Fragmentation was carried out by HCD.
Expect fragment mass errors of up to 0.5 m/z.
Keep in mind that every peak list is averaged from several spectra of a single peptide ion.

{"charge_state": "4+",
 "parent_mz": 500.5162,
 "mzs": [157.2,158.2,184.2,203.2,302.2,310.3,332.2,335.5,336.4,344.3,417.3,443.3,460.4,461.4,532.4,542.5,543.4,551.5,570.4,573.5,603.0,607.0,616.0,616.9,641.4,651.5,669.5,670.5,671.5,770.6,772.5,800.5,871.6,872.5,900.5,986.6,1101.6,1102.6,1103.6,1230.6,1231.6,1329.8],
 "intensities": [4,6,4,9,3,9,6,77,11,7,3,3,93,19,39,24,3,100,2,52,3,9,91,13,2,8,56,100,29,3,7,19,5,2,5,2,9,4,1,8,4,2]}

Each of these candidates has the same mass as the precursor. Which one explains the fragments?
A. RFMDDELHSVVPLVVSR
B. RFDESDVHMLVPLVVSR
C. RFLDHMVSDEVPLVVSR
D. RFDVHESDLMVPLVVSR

Answer: C
Matched b and y ions by option: 9 for A, 10 for B, 15 for C and 11 for D.

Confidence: 0.99
Ions assigned:
m/z 460.4: y_4
m/z 573.5: y_5
m/z 670.5: y_6
m/z 417.3: b_3
m/z 532.4: b_4
m/z 669.5: b_5
m/z 335.5: b_5++
m/z 800.5: b_6
m/z 986.6: b_8
m/z 1101.6: b_9
m/z 1230.6: b_10
m/z 616.0: b_10++
m/z 1329.8: b_11
m/z 770.6: b_13++
m/z 157.2: y_1-H2O
m/z 158.2: y_1-NH3
m/z 344.3: y_3-NH3
m/z 443.3: y_4-NH3
m/z 651.5: b_5-H2O
m/z 607.0: b_10-H2O++
m/z 772.5: a_6
m/z 871.6: a_7
m/z 542.5: b_9-H2O++ or y_10-NH3++
m/z 461.4: y_4 isotope
m/z 671.5: y_6 isotope
m/z 1102.6: b_9 isotope
m/z 1231.6: b_10 isotope